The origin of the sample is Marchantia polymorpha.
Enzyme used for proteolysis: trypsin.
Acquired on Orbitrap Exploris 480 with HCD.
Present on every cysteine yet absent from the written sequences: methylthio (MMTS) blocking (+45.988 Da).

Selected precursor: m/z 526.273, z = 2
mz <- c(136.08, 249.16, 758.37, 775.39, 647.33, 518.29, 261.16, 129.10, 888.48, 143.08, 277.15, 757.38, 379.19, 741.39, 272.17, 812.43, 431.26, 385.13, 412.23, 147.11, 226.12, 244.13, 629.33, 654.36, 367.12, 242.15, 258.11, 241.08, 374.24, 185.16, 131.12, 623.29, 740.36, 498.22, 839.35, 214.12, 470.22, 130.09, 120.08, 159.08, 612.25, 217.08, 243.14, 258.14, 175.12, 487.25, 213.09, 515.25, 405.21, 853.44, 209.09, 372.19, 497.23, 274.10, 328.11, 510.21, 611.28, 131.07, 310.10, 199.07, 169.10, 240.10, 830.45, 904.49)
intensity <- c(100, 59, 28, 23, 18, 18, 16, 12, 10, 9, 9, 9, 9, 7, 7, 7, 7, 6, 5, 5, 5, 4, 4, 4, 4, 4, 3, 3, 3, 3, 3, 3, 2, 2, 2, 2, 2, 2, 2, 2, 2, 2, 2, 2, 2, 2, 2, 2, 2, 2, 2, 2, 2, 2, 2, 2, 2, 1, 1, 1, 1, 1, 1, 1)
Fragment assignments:
y1 147.11
y2 261.16
y3 374.24
y4 431.26
y5 518.29
y6 647.33
y7 775.39
y8 888.48
b2 277.15
b3 405.21
y1-H2O 129.10
y1-NH3 130.09
y2-H2O 243.14
y2-NH3 244.13
y7-H2O 757.38
y7-NH3 758.37
y7-H2O^2+ 379.19
a2 249.16
int(ES-H2O) 199.07
int(ES) 217.08
int(QE-H2O) 240.10
int(LQ) 242.15
int(QE) 258.11
int(SGL) 258.14
int(ESG) 274.10
int(SGLN) 372.19
Y immonium 136.08
Interpretation: YLQESGLNK
Match probability: 99%
Molecular formula: C46H74N12O16
Matched intensity: 76%
Protein match: aconitate hydratase (AXG93_1409s1050, A0A176WHX0)
Residues: 719-727